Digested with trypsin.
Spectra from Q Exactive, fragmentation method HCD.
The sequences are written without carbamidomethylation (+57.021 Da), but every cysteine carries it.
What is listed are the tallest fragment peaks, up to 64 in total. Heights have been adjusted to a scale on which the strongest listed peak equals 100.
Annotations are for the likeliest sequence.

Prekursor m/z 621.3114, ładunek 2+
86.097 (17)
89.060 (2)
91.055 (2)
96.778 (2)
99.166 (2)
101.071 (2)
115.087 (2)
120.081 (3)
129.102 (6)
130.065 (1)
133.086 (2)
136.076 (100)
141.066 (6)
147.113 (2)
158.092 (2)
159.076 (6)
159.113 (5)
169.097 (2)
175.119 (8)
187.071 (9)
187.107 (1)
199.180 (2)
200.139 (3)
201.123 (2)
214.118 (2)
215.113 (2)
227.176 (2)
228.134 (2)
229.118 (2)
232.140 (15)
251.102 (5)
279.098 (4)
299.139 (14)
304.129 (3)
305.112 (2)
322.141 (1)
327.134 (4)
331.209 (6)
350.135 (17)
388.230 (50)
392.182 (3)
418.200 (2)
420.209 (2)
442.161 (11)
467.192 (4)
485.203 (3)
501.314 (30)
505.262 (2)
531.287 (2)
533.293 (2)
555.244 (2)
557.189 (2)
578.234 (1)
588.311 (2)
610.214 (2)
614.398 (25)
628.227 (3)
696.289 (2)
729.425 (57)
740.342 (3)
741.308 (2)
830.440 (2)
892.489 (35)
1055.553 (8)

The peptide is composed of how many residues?
The peptide is 11 residues long.

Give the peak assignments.
mz,ion
86.097,imm L/I
136.076,imm Y
158.092,y1-NH3
159.076,a2
175.119,y1
187.071,b2
199.180,internal LL-CO
201.123,internal DL-CO
214.118,internal GVG
215.113,y2-NH3
227.176,internal LL
229.118,internal DL
232.140,y2
251.102,internal DY-CO
279.098,internal DY
299.139,internal YY-CO
322.141,a3
327.134,internal YY
331.209,y3
350.135,b3
388.230,y4
392.182,internal YDL
442.161,internal DYY
501.314,y5
505.262,internal YDLL
555.244,internal YYDL
557.189,internal DYYD
610.214,b5-H2O
614.398,y6
628.227,b5
729.425,y7
741.308,b6
892.489,y8
1055.553,y9

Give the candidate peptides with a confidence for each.
ADYYDLLGVGR
Match probability: 0.99

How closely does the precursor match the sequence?
The deviation from the calculated m/z of 621.3117 is -0.4 ppm.